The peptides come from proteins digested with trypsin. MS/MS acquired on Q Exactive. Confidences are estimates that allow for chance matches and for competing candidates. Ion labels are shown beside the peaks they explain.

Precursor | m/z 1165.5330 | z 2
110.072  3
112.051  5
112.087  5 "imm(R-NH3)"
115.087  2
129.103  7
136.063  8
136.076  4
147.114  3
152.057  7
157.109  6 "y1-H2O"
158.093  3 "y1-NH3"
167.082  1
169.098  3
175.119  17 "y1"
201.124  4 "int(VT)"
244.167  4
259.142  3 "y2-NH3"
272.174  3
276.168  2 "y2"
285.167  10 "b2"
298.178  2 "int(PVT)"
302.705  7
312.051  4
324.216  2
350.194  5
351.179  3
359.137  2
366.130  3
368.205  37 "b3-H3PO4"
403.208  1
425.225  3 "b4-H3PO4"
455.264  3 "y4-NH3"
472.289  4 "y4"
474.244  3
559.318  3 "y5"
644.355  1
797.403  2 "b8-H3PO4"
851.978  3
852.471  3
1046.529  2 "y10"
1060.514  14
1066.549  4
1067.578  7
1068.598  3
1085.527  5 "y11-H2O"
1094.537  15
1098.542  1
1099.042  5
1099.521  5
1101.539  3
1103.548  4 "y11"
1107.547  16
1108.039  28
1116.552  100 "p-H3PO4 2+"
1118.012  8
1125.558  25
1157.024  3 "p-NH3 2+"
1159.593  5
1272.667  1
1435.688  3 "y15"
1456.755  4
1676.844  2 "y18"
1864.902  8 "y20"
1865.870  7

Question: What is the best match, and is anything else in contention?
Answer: RQT[Phospho]GMGALGSTSGPGMTTSPVTR
Match confidence: very high
Alternatives: -

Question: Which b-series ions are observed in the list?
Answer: b2.